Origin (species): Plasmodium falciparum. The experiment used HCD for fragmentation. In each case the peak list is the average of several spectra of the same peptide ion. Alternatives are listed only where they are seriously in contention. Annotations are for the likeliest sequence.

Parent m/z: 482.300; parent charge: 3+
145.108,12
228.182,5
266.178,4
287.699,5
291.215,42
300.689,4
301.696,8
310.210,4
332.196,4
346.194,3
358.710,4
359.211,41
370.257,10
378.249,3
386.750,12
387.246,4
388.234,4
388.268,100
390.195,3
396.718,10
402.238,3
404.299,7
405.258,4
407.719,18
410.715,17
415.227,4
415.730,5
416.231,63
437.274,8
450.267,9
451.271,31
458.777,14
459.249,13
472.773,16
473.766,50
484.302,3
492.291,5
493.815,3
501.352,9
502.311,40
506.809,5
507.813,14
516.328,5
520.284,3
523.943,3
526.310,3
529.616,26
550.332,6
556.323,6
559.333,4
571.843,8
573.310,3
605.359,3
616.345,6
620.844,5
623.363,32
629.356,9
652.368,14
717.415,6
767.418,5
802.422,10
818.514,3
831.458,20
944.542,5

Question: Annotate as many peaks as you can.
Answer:
291.22 y1
388.27 y2
501.35 y3
266.18 b2^2
301.70 b3^2
717.42 b4
359.21 b4^2
831.46 b5
416.23 b5^2
944.54 b6
472.77 b6^2
370.26 y2-H2O
407.72 b5-NH3^2
145.11 whole tag

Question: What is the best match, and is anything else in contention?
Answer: [iTRAQ4plex]-K[iTRAQ4plex]NADNIIPK[iTRAQ4plex] - very strong

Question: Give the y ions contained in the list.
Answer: y1, y2 and y3.